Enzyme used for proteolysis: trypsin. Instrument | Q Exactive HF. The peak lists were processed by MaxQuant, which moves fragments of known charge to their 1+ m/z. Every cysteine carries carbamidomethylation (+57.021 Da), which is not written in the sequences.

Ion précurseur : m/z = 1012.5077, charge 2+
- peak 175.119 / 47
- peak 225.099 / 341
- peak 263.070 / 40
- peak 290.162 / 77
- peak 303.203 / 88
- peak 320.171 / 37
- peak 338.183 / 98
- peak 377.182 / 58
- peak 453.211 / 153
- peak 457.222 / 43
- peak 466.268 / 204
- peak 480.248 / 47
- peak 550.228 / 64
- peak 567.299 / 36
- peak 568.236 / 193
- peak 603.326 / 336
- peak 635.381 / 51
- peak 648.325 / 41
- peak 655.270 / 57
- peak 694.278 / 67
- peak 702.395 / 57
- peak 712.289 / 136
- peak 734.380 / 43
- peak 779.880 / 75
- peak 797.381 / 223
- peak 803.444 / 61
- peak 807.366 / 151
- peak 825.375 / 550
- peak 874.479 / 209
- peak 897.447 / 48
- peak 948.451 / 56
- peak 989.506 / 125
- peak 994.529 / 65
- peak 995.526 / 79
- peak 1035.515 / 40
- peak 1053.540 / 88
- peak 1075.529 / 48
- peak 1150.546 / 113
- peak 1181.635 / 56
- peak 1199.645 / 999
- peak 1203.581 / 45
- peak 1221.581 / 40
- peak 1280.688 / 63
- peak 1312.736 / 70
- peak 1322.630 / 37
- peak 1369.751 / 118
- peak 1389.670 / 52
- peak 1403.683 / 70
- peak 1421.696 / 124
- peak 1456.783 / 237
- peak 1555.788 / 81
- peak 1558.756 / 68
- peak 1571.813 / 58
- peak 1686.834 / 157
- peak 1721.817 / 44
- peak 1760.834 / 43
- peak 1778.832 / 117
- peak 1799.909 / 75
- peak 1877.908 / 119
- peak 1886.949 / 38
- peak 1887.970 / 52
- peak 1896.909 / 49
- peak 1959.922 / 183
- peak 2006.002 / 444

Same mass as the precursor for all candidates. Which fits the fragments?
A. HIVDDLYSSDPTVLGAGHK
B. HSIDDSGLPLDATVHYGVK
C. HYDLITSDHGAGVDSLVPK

It is B, HSIDDSGLPLDATVHYGVK. Matched b and y ion counts: 4 for A, 32 for B and 2 for C.

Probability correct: 0.99
Explained peaks: b2 225.099; y3 303.203; b3-H2O 320.171; b3 338.183; b4 453.211; int(VHYG) 457.222; y4 466.268; b5-H2O 550.228; b5 568.236; y5 603.326; b6 655.270; b7-H2O 694.278; y6 702.395; b7 712.289; b15^2 779.880; a8 797.381; y7 803.444; b8-H2O 807.366; b8 825.375; y8 874.479; y9 989.506; b10 1035.515; b11 1150.546; y11-H2O 1181.635; y11 1199.645; b12 1221.581; y12 1312.736; b13 1322.630; y13 1369.751; b14-H2O 1403.683; b14 1421.696; y14 1456.783; b15 1558.756; y15 1571.813; y16 1686.834; b16 1721.817; b17-H2O 1760.834; b17 1778.832; y17 1799.909; b18 1877.908; y18 1886.949